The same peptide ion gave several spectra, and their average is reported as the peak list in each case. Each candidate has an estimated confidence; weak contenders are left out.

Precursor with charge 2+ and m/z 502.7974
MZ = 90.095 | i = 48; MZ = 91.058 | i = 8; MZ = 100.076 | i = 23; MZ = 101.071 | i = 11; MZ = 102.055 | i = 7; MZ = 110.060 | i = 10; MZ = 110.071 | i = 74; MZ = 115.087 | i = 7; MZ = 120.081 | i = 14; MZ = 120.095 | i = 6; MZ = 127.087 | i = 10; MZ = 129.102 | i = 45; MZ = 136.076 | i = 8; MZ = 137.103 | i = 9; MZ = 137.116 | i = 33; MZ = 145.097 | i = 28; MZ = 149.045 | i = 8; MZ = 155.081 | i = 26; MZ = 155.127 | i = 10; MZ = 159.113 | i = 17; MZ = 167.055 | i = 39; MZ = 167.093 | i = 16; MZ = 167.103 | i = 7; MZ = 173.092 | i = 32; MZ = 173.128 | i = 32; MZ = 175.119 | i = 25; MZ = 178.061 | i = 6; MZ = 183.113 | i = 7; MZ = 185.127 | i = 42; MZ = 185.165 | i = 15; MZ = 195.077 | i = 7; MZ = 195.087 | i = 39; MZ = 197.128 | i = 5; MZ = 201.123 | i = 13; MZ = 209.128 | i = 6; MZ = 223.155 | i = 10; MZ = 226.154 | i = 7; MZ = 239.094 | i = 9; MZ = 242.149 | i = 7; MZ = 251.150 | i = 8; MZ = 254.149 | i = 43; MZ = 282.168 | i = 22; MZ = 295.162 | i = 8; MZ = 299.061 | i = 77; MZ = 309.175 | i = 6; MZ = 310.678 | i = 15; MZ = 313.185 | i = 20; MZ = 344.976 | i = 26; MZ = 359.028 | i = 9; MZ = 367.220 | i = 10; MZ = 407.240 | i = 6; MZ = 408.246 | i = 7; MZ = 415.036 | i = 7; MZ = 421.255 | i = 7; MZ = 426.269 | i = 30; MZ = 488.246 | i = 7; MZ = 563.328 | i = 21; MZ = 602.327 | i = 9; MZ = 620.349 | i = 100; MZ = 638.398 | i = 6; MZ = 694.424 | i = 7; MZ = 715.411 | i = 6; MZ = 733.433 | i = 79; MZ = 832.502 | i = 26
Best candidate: ATVLGHIQR(+10.01)
P(correct): 99%
Next best: n/a
Formula: C37[13C]6H75N11[15N]4O12
Backbone bonds with an ion: 7 of 8
Taxon: Escherichia coli
Order not fixed by the main ion series: A1-T2
Fragment assignments: imm. Q at 101.071 | imm. H at 110.071 | a2 at 145.097 | b2-18 at 155.081 | internal GH-28 at 167.093 | b2 at 173.092 | internal TV-28 at 173.128 | internal TV-18 at 183.113 | y1 at 185.127 | internal GH at 195.087 | internal TV at 201.123 | internal HI-28 at 223.155 | internal IQ at 242.149 | internal HI at 251.150 | b3-18 at 254.149 | y4^2 at 282.168 | y5^2 at 310.678 | y2 at 313.185 | y6^2 at 367.220 | internal VLGH at 407.240 | internal LGHI at 421.255 | y3 at 426.269 | y4 at 563.328 | y5 at 620.349 | y6 at 733.433 | y7 at 832.502

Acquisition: The specimen is from Escherichia coli. Fragmentation = HCD.